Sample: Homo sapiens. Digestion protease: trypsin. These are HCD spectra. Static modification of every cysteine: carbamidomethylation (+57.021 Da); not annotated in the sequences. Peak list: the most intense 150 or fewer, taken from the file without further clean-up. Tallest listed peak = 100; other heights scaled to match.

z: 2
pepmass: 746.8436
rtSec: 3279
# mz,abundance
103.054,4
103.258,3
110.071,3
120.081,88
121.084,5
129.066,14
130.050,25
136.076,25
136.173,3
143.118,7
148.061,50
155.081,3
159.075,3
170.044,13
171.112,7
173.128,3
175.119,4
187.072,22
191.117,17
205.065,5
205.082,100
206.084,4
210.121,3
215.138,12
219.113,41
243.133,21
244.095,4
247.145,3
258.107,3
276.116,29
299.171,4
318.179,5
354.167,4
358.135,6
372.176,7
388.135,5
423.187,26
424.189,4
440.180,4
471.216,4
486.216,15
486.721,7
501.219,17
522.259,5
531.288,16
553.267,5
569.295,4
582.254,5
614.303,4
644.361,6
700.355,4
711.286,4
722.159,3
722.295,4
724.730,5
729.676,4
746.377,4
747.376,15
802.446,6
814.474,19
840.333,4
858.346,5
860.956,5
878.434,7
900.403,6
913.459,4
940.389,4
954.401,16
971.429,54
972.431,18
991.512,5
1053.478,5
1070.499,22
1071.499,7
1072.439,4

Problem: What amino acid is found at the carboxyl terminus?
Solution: Glutamate [E].

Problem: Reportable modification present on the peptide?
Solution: No.

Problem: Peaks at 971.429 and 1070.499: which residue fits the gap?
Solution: The interval measures 99.070 and matches valine (V), residue mass 99.068.

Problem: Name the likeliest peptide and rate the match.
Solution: IEEELGDNAVFAGE
Estimated probability: 99%

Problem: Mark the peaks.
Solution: 148.061 = y(1); 205.082 = y(2); 276.116 = y(3); 423.187 = y(4); 522.259 = y(5); 243.133 = b(2); 372.176 = b(3); 501.219 = b(4); 614.303 = b(5); 900.403 = b(8); 971.429 = b(9); 1070.499 = b(10); 130.050 = y(1)-H2O; 187.072 = y(2)-H2O; 258.107 = y(3)-H2O; 354.167 = b(3)-H2O; 954.401 = b(9)-NH3; 1053.478 = b(10)-NH3; 215.138 = a(2); 129.066 = int. AG; 143.118 = int. LG-CO; 171.112 = int. LG; 191.117 = int. FA-CO; 219.113 = int. FA; 247.145 = int. VF; 318.179 = int. AVF; 358.135 = int. GDNA; 388.135 = int. EEE; 120.081 = imm. F; 121.084 = imm. F isotope; 206.084 = y(2) isotope; 424.189 = y(4) isotope; 972.431 = b(9) isotope; 1071.499 = b(10) isotope

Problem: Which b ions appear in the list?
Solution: b2, b3, b4, b5, b8, b9 and b10.

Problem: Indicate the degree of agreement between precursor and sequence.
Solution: Error -0.2 ppm vs. calculated m/z 746.8437.